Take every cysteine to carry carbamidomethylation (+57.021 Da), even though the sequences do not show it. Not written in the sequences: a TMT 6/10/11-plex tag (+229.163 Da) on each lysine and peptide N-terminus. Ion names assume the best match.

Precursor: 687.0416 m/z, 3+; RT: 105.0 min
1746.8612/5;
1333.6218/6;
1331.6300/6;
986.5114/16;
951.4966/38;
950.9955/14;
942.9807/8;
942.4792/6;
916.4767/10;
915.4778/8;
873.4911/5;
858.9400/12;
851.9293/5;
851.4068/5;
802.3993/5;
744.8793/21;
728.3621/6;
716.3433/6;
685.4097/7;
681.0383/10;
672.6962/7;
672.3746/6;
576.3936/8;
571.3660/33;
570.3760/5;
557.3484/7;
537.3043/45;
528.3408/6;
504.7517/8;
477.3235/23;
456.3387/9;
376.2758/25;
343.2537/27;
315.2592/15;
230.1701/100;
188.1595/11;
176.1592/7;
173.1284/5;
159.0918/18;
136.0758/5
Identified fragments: -
Proposed sequence: no reliable match
Measured neutral mass: 2058.103 Da

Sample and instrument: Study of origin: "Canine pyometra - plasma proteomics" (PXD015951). The sample was taken from Canis lupus familiaris. The sample: material: blood plasma. Protease used: trypsin. Acquisition instrument: Q Exactive Plus.